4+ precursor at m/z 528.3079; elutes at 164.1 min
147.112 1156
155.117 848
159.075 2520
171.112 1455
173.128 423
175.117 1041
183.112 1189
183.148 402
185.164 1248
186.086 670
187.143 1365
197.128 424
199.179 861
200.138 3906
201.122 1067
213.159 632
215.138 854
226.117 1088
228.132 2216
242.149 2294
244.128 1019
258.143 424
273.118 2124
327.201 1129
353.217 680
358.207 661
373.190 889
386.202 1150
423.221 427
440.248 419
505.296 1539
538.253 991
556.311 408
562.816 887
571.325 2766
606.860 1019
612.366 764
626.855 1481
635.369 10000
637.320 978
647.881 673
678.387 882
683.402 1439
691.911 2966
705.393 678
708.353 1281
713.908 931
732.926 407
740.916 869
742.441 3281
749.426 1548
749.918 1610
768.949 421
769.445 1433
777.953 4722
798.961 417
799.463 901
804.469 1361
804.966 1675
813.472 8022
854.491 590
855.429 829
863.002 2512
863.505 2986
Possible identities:
#1 SANLVAATLGAILNRLRDNK (prob. 99%)
Calculated mass: 2109.2018 Da; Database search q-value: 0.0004; From protein: Hexokinase-1 (Hk1, P17710)
Annotation:
m/z 147.11: y1 +K
m/z 606.86: y10^2
m/z 635.37: y11^2 +G
m/z 691.91: y12^2 +L
m/z 742.44: y13^2 +T
m/z 777.95: y14^2 +A
m/z 813.47: y15^2 +A
m/z 863.00: y16^2 +V
m/z 159.08: b2 +SA
m/z 273.12: b3 +N
m/z 386.20: b4 +L
m/z 556.31: b6 +VA
m/z 244.13: y2-NH3
m/z 626.86: y11-NH3^2
m/z 683.40: y12-NH3^2
m/z 768.95: y14-H2O^2
m/z 769.45: y14-NH3^2
m/z 804.47: y15-H2O^2
m/z 804.97: y15-NH3^2
m/z 854.49: y16-NH3^2
m/z 358.21: a4
m/z 171.11: int(VA)
m/z 185.16: int(LV-CO)
m/z 186.09: int(AN)
m/z 187.14: int(TL-CO)
m/z 197.13: int(TL-H2O)
m/z 200.14: int(NL-CO)
m/z 213.16: int(LV)
m/z 215.14: int(TL)
m/z 228.13: int(NL)
m/z 242.15: int(VAA)
m/z 327.20: int(NLV)
m/z 863.51: y16^2 isotope

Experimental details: The sample was obtained from Mus musculus. Experimental condition: genotype: wild type. Enzyme: trypsin. Acquisition: HCD on Q Exactive Plus.